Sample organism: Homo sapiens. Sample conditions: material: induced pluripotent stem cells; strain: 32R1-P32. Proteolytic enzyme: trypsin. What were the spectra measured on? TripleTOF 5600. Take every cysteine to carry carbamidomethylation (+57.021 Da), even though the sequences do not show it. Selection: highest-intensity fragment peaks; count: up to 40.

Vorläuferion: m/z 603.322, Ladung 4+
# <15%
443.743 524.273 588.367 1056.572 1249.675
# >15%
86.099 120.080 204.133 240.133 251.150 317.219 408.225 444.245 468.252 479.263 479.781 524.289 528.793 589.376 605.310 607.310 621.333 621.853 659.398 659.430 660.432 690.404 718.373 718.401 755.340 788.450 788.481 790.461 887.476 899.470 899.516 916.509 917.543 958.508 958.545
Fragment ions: y(6) (718.401) | y(5) (605.310) | y(8) (916.509) | Imm-L/I (86.099) | y(8)-NH3 (899.470)
Leading candidate: GLDARPEVTRNDVAPTLM[Oxidation]SVPR
Probability: 0.60
Measured neutral mass: 2409.259 Da